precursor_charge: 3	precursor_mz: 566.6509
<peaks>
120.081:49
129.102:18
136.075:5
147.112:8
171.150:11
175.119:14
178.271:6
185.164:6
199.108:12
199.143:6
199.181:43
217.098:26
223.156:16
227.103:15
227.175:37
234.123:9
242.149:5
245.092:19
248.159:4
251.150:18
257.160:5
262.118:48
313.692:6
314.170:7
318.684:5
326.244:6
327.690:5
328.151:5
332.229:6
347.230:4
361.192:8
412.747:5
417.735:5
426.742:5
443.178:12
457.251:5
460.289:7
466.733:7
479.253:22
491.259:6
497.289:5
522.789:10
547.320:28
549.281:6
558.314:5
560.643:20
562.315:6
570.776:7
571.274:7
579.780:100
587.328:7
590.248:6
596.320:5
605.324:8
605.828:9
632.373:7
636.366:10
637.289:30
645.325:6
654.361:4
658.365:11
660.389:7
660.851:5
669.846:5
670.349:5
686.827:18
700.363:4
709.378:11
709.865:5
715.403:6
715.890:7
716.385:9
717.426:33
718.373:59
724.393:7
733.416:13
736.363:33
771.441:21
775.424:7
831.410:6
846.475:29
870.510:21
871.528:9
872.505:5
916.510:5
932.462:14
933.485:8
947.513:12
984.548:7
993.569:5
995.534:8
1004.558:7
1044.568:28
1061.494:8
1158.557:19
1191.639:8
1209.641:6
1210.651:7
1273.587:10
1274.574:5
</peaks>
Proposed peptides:
1. HLQKFPTEGLSSVVR | very strong, 99%
PTMs: none | Elemental formula: C76H124N22O22 | Precursor error: +2.8 ppm | Cleavages seen: 9 of 14 | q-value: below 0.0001 | Source protein: von Willebrand factor A domain-containing protein 8 (Vwa8, Q8CC88) | Position in protein: 985-999 | Precursor neutral mass: 1696.931 Da
Fragment annotation: 175.119 (y1), 460.289 (y4), 547.320 (y5), 717.426 (y7), 846.475 (y8), 947.513 (y9), 1044.568 (y10), 522.789 (y10^2), 1191.639 (y11), 596.320 (y11^2), 724.393 (y13^2), 251.150 (b2), 327.690 (b5^2), 426.742 (b7^2), 491.259 (b8^2), 257.160 (y2-NH3), 715.403 (y13-H2O^2), 715.890 (y13-NH3^2), 636.366 (b5-H2O), 318.684 (b5-H2O^2), 733.416 (b6-H2O), 417.735 (b7-H2O^2), 223.156 (a2), 560.643 (precursor-H2O^3), 328.151 (internal PTE), 120.081 (imm(F))
Likely co-fragmented peptide: LLVVDPETDEHFKR (3+), giving 227.175 (b2), 326.244 (b3), 716.385 (y5), 831.410 (y6), 932.462 (y7), 1061.494 (y8), 1158.557 (y9), 1273.587 (y10)

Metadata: Species sampled: Mus musculus. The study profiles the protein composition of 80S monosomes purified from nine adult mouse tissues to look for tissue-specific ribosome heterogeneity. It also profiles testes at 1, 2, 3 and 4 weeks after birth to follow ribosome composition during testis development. Sample details: material: kidney; time: adult; extract: 80S ribosome (monosome) proteins. Digestion was done with trypsin. Instrument: Orbitrap Fusion Lumos, HCD.